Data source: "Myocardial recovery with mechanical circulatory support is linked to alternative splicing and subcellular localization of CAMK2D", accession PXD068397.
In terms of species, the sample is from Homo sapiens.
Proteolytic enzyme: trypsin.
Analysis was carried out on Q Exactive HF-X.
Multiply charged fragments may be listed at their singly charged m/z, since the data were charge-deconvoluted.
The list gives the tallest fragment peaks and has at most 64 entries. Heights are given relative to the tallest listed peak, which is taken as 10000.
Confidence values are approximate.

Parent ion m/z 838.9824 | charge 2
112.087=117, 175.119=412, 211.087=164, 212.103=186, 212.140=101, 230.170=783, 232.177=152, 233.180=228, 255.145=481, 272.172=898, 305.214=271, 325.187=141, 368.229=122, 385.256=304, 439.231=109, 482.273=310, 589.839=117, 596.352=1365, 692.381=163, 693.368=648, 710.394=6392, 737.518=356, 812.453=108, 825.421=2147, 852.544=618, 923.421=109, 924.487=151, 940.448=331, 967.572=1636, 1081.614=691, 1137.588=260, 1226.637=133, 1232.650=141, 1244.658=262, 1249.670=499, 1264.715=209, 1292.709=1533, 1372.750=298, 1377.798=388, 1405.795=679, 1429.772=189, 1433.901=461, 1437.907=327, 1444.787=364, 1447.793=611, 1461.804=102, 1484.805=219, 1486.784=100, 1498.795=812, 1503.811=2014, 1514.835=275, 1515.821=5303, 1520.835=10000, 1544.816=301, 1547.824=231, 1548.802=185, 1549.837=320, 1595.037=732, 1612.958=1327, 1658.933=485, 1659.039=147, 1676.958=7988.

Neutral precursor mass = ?
1675.950 Da, calculated as (m/z − 1.00728) × 2.

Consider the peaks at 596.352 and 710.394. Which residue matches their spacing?
Difference 114.042, in line with asparagine (N) (residue mass 114.043).

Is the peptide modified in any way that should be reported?
Yes (a TMTpro tag on the N-terminus and a TMTpro tag on K1).

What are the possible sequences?
(tmtpro)-K(tmtpro)DDNPNLPR
Est. probability: 0.99

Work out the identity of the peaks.
imm R-NH3 at 112.09, y1 at 175.12, y2-NH3 at 255.15, y2 at 272.17, cleaved tag at 305.21, internal-PNL at 325.19, y3-NH3 at 368.23, y3 at 385.26, internal-NPNL at 439.23, y4-NH3 at 482.27, b5++ at 589.84, y5 at 596.35, y6-NH3 at 693.37, y6 at 710.39, b1 at 737.52, y7 at 825.42, b2 at 852.54, y8-NH3 at 923.42, y8 at 940.45, b3 at 967.57, b4 at 1081.61, a6 at 1264.72, b6 at 1292.71, a7 at 1377.80, b7 at 1405.80, prec at 1676.96

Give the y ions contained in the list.
y1, y2, y3, y5, y6, y7 and y8.

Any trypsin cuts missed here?
1, on the C-terminal side of K1.

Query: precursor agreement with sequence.
Against the calculated m/z of 838.9824, the error is 0.0 ppm.